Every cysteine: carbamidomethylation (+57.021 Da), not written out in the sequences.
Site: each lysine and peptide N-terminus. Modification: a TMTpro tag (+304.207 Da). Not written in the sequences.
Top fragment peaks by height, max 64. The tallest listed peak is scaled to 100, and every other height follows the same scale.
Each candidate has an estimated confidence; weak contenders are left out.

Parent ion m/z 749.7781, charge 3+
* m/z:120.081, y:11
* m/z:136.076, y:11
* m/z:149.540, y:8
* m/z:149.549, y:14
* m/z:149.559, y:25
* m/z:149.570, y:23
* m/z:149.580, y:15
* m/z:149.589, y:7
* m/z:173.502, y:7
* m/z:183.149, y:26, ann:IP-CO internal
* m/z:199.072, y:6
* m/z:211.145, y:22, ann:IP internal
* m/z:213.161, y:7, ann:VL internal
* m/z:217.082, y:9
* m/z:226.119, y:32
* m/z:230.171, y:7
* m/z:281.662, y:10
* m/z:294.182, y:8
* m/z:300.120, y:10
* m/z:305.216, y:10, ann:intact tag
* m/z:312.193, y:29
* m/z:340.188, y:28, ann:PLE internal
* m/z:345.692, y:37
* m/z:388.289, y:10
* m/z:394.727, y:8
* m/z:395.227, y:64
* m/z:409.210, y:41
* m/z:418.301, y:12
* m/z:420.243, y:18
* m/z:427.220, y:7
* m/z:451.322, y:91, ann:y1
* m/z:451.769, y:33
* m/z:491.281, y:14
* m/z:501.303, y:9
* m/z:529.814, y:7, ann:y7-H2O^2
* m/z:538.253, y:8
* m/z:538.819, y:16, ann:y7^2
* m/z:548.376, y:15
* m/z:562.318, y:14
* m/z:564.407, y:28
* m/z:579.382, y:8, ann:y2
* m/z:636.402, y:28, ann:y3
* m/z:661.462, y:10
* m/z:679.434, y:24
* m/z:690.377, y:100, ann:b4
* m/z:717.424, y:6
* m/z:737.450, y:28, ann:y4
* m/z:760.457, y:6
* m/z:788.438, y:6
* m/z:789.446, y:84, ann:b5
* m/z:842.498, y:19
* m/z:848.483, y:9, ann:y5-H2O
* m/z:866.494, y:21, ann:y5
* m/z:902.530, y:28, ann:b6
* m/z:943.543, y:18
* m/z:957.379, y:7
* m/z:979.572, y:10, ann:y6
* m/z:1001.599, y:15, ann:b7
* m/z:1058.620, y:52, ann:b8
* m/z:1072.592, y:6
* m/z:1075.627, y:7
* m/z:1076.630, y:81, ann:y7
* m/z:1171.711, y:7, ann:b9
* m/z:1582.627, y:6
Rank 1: NAAEVLVGIPLETGQK (prob. 99%)
Modified residues: only the fixed ones; Calculated monoisotopic mass: 2246.3131 Da; Precursor mass error: -0.3 ppm; Explained intensity: 50%; Bonds covered: 12 of 15; Protein match: COP9 signalosome complex subunit 4 (Cops4, Q3TIJ1); Protein positions: 122-137; Taxon: Mus musculus; Observed mass: 2246.312 Da; Order not shown by the fragments: N1-E4

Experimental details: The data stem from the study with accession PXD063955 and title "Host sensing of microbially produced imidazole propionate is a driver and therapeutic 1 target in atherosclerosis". In terms of species, the sample is from Mus musculus. The digesting enzyme was trypsin. Which instrument and fragmentation? Orbitrap Fusion and HCD.